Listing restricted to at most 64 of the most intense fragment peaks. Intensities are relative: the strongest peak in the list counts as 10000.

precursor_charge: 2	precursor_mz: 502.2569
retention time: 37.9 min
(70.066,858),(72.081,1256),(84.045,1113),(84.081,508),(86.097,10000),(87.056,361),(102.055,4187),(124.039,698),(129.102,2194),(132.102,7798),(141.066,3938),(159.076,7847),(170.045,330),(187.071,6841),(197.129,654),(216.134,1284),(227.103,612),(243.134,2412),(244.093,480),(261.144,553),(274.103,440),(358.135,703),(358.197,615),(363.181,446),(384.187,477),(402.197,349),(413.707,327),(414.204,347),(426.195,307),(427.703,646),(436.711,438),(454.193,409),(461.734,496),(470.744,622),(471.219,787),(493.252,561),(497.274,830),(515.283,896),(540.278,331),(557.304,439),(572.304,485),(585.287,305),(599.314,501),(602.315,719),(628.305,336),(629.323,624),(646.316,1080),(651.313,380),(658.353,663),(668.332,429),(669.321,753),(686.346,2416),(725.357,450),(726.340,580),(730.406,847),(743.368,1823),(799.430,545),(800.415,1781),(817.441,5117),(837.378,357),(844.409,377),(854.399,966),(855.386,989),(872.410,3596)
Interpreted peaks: [(132.102, "y1"), (261.144, "y2"), (602.315, "y6"), (730.406, "y7"), (817.441, "y8"), (187.071, "b2"), (274.103, "b3"), (402.197, "b4"), (515.283, "b5"), (572.304, "b6"), (629.323, "b7"), (743.368, "b8"), (872.410, "b9"), (436.711, "b9(2+)"), (243.134, "y2-H2O"), (471.219, "y5-H2O"), (585.287, "y6-NH3"), (799.430, "y8-H2O"), (800.415, "y8-NH3"), (384.187, "b4-H2O"), (497.274, "b5-H2O"), (725.357, "b8-H2O"), (726.340, "b8-NH3"), (363.181, "b8-H2O(2+)"), (854.399, "b9-H2O"), (855.386, "b9-NH3"), (427.703, "b9-H2O(2+)"), (159.076, "a2"), (493.252, "p-H2O(2+)"), (216.134, "int SK"), (244.093, "int NE"), (358.135, "int GGNE"), (84.045, "immonium E-H2O"), (84.081, "immonium K-NH3"), (86.097, "immonium L/I"), (87.056, "immonium N"), (102.055, "immonium E")]
First choice: GESKLGGNEI [near certain]
PTMs: none | Theoretical neutral mass: 1002.4982 Da | Error: +1.1 ppm | Explained intensity: 76% | Backbone bonds with an ion: 8 of 9 | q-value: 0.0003 | Protein: Dolichol-phosphate mannosyltransferase subunit 1 (DPM1, O60762) | Neutral mass: 1002.499 Da

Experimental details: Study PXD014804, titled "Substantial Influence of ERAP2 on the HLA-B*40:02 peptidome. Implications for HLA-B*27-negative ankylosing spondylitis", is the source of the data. Derived from Homo sapiens. Sample details: strain: HMy2.C1R transfected with HLA-B*40:02; material: B lymphoblastoid cells; extract: HLA class I-bound peptides (W6/32 immunoaffinity, acid elution). Note that the peptides were measured with no protease digestion. Precursors were fragmented using HCD; instrument: Q Exactive.